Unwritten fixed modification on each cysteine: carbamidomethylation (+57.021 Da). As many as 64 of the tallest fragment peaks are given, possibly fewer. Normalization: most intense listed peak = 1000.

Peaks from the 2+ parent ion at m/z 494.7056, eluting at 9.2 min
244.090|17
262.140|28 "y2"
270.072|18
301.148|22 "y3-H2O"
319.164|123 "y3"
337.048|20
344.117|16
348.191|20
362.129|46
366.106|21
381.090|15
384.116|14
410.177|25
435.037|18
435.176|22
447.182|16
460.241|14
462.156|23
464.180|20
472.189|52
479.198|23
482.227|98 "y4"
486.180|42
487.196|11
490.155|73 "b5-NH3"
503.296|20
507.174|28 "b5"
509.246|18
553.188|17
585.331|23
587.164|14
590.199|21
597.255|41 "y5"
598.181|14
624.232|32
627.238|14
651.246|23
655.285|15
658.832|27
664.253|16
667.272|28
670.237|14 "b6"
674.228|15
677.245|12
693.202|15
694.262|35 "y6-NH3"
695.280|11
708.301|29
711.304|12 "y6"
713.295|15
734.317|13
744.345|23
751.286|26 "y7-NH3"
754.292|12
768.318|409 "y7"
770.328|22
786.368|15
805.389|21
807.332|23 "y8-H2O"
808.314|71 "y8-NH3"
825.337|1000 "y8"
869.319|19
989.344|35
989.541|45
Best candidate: YGGNDYGDK (confident, 99%)
Formula: C42H57N11O17
Theoretical neutral mass: 987.3934 Da
Explained intensity: 66%
Cleavages seen: 7 of 8
Protein: Small ribosomal subunit protein uS3 (rpsC, A5FMZ4)
Protein positions: 23-31
Species: Flavobacterium johnsoniae
Peptide ends: one end was not made by the enzyme
Order not fixed by the main ion series: D8-K9

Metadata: organism=Flavobacterium johnsoniae. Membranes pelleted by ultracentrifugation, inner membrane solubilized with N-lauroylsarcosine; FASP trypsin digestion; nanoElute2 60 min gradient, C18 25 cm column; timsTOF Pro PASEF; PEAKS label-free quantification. The sample was digested using trypsin. Tandem mass spectra were obtained on timsTOF Pro.